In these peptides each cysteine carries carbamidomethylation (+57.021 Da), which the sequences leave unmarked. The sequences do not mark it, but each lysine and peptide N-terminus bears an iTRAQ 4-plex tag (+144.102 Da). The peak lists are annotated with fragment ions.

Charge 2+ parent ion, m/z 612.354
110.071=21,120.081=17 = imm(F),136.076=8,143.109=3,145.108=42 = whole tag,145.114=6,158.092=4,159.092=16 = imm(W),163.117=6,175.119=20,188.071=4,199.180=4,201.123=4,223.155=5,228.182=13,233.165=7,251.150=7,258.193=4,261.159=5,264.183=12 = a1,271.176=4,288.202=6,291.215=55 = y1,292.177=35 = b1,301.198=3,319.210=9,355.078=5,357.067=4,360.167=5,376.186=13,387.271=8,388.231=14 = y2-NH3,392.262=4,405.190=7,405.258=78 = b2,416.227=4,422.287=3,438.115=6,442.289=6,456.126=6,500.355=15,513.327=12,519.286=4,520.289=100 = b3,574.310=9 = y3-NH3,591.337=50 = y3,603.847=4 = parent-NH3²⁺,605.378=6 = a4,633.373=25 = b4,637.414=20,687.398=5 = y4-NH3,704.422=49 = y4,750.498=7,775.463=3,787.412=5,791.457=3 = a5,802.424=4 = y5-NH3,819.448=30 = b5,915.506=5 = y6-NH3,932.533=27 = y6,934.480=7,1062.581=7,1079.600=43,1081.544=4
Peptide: FLDLWNK
Est. probability: 0.99
PTMs: only the fixed ones | Intensity explained: 63% | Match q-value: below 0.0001 | Measured neutral mass: 1222.693 Da

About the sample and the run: The sample was sourced from Mus musculus. Sample conditions: material: sperm; itraq mix: Cmtm4 knockout and wild type. The peptides come from proteins digested with trypsin. Acquisition instrument: Q Exactive.